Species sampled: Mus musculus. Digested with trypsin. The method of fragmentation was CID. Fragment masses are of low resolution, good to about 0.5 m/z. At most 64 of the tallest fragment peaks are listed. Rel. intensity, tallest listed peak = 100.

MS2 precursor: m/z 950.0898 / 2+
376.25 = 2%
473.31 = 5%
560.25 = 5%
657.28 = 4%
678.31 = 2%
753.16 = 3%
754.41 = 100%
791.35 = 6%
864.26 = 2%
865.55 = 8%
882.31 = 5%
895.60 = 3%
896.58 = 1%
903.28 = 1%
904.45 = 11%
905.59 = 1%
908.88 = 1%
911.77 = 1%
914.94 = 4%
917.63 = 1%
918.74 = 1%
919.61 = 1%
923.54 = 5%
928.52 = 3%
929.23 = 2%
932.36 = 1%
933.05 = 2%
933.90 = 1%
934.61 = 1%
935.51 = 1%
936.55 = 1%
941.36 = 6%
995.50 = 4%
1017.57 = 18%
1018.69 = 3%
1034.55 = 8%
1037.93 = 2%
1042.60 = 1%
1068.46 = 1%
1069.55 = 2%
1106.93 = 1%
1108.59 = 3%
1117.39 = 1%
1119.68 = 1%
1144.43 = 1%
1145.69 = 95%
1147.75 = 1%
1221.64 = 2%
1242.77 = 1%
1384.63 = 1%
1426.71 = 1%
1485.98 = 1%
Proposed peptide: [+229.1629]-ALTYLLLQPPSPK[+229.1629]
Assignment confidence: 99%
Modifications: a TMT 6/10/11-plex tag on the N-terminus and a TMT 6/10/11-plex tag on K13
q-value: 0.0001
Organism: Mus musculus
Measured neutral mass: 1898.165 Da
Residues the ladder does not order: A1-Y4
Assignments: 376.25 [y1] | 473.31 [y2] | 560.25 [y3] | 657.28 [y4] | 754.41 [y5] | 882.31 [y6] | 995.50 [y7] | 1108.59 [y8] | 1221.64 [y9] | 791.35 [b5] | 904.45 [b6] | 1017.57 [b7] | 1145.69 [b8] | 1426.71 [b11] | 905.59 [b6 iso1] | 1018.69 [b7 iso1]